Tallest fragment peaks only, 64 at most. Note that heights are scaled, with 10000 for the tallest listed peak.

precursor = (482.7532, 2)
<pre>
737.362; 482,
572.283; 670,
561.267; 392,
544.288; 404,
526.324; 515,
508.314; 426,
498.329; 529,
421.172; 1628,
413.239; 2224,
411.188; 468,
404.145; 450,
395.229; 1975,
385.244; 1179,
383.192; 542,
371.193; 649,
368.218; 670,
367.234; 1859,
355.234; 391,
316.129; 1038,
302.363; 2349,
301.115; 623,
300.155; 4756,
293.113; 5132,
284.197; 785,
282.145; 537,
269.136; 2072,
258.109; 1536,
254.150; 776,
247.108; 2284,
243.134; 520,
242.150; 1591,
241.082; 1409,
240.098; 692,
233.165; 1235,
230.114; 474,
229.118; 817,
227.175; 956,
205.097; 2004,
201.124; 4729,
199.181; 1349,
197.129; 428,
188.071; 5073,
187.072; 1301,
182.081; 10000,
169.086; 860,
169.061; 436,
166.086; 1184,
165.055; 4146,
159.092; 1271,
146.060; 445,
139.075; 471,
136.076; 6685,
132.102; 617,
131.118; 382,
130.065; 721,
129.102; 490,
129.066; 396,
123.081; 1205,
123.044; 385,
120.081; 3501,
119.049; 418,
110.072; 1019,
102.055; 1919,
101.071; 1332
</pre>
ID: EGLLIQEY
Match confidence: secure
Calculated monoisotopic mass: 963.4913 Da
Error: +0.6 ppm
Matched intensity: 43%
Bond coverage: 5 of 7
Measured neutral mass: 963.492 Da
Cleavage: one end was not made by the enzyme
Residues the ladder does not order: E1-G2, Q6-E7
Peak labels: 101.071 immonium Q, 102.055 a1, 136.076 immonium Y, 169.061 b2-H2O, 182.081 y1, 187.072 b2, 282.145 b3-H2O, 284.197 int(GLL), 293.113 y2-H2O, 300.155 b3, 355.234 int(LIQ), 371.193 int(IQE), 385.244 a4, 395.229 b4-H2O, 413.239 b4, 421.172 y3-H2O, 498.329 a5, 508.314 b5-H2O, 526.324 b5

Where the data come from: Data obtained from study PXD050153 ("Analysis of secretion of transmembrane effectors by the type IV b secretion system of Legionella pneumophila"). The sample was sourced from Legionella pneumophila. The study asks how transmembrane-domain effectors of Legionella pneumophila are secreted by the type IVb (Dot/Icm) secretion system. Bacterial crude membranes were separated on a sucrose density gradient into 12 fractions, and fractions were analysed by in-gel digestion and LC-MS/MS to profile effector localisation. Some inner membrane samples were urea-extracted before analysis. Digested with trypsin. MS/MS on Q Exactive, fragmentation by HCD.